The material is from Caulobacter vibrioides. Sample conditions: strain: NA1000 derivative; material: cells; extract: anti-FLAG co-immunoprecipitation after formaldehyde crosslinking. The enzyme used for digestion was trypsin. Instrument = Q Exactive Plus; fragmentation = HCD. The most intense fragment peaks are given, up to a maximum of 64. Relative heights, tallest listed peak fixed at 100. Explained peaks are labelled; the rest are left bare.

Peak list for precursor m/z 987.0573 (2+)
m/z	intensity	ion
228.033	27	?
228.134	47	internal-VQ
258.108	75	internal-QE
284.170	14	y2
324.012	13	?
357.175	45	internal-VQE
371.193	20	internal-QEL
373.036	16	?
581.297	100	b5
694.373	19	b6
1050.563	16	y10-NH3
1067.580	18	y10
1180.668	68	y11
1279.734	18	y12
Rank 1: [Gln->pyro-Glu]-QIVQELVLQESLAAALHK
Probability: 90%
Not ruled out: none close
PTMs: cyclisation to pyroglutamate on the N-terminus
Formula: C89H149N23O27
Precursor mass error: +0.4 ppm
Backbone bonds with an ion: 5 of 17
Protein: Parvulin-like PPIase (CCNA_01971, A0A0H3C975)
Location: 87-104
Protein's organism: Caulobacter vibrioides
Neutral mass: 1972.100 Da